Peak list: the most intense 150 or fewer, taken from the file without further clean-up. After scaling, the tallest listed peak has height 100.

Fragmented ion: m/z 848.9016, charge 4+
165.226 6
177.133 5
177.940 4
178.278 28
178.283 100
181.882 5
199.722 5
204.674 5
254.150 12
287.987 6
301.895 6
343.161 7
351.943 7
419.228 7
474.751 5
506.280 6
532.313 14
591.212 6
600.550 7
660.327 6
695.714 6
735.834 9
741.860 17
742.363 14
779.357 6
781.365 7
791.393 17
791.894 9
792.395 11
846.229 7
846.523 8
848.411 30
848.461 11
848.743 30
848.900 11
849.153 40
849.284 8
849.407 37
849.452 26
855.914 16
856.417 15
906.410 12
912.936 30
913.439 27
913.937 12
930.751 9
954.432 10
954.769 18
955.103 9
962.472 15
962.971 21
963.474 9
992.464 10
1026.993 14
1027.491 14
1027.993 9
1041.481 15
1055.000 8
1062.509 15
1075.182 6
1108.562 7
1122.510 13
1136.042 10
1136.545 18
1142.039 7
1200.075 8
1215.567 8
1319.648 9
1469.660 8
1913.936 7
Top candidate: ATVFIADM(ox)EQFAEVNEVYGQYFDTHKPAR (90%)
Modifications: oxidation on M8
Chemical formula: C153H222N38O48S
Calculated monoisotopic mass: 3391.5819 Da
Mass error: -1.4 ppm
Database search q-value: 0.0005
Source protein: 2-iminobutanoate/2-iminopropanoate deaminase (ridA, P37552)
Neutral mass: 3391.577 Da
Stretches of unproven order: A1-F4, D7-E9, G19-R29
Peak identities:
* 254.150 = b3-18
* 343.161 = int EVN
* 419.228 = b4
* 532.313 = b5
* 660.327 = y11(2+)
* 741.860 = y12(2+)
* 742.363 = y12(2+) isotope
* 791.393 = y13(2+)
* 791.894 = y13(2+) isotope
* 792.395 = y13(2+) 2nd isotope
* 848.900 = prec(4+)
* 849.153 = prec(4+) isotope
* 849.407 = prec(4+) 2nd isotope
* 855.914 = y14(2+)
* 856.417 = y14(2+) isotope
* 912.936 = y15(2+)
* 913.439 = y15(2+) isotope
* 913.937 = y15(2+) 2nd isotope
* 930.751 = y23(3+)
* 954.432 = y24(3+)
* 954.769 = y24(3+) isotope
* 955.103 = y24(3+) 2nd isotope
* 962.472 = y16(2+)
* 962.971 = y16(2+) isotope
* 963.474 = y16(2+) 2nd isotope
* 1026.993 = y17(2+)
* 1027.491 = y17(2+) isotope
* 1027.993 = y17(2+) 2nd isotope
* 1062.509 = y18(2+)
* 1122.510 = b10
* 1136.042 = y19(2+)
* 1136.545 = y19(2+) isotope
* 1200.075 = y20(2+)
* 1319.648 = y11
* 1469.660 = b13

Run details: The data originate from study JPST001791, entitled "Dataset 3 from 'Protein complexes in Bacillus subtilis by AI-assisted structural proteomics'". Sample organism: Bacillus subtilis subsp. subtilis str. 168. Recorded for this sample: strain: 168; material: cells, soluble proteome; treatment: in-cell crosslinking with DSSO; extract: crosslinked peptides enriched by cation exchange and size exclusion chromatography. The digestion used trypsin. Data were collected on Orbitrap Fusion Lumos.